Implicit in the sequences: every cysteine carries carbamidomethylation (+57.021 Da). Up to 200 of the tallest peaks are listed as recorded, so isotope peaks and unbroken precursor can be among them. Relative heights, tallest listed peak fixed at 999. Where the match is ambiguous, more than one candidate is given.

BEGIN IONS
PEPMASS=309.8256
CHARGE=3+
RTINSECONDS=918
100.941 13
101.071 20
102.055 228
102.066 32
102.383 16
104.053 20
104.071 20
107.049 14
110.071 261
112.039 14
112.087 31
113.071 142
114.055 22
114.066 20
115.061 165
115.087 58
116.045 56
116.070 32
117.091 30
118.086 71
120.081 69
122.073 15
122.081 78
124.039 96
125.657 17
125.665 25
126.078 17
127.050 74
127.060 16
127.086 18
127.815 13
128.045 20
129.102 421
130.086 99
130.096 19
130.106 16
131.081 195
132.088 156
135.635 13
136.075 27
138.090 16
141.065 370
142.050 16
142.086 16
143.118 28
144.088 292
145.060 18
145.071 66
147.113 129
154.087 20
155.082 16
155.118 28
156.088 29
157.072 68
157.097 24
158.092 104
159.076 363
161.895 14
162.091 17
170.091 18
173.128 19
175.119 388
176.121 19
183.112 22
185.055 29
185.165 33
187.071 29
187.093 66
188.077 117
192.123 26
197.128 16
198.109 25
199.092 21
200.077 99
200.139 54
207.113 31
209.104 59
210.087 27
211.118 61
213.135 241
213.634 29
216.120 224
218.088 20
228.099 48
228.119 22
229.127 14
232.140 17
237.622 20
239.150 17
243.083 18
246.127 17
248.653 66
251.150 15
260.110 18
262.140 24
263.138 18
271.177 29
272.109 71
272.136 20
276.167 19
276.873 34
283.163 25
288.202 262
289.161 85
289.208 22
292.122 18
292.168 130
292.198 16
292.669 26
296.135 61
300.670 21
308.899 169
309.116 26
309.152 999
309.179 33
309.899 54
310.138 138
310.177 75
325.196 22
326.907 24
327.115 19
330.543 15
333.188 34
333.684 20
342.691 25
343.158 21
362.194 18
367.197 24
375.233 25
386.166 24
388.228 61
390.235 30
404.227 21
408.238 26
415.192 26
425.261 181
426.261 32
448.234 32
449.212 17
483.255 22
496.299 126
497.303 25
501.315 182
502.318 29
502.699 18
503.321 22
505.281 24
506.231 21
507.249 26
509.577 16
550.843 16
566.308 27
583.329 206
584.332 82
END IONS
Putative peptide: GEGTSAHLR
Assignment confidence: 99%
PTMs: none; Formula: C37H62N14O14; Precursor mass error: -2.2 ppm; Matched intensity: 30%; Bond coverage: 7 of 8; Protein: ADP-ribosyl cyclase/cyclic ADP-ribose hydrolase 2 (BST1, Q10588); Neutral mass: 926.455 Da
Assigned peaks: y_1 = 175.119, y_2 = 288.202, y_3 = 425.261, y_3++ = 213.135, y_4 = 496.299, y_4++ = 248.653, y_5 = 583.329, y_5++ = 292.168, y_6++ = 342.691, b_2 = 187.071, y_1-NH3 = 158.092, y_2-NH3 = 271.177, y_3-NH3 = 408.238, y_5-NH3 = 566.308, y_5-H2O++ = 283.163, y_6-H2O++ = 333.684, y_7-H2O++ = 362.194, a_2 = 159.076, int(SAH) = 296.135, imm E = 102.055, imm H = 110.071, imm R-NH3 = 112.087, y_1 iso1 = 176.121, y_3++ iso1 = 213.634, y_2 iso1 = 289.208, y_5++ iso1 = 292.669, y_3 iso1 = 426.261, y_4 iso1 = 497.303, y_5 iso1 = 584.332

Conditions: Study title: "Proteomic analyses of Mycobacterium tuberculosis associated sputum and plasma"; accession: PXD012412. Organisms in this study: Mycobacterium tuberculosis and Homo sapiens. The sample: extract: FASP tryptic digest. Cleavage enzyme: trypsin. Instrument used: Q Exactive. Fragmentation used: HCD.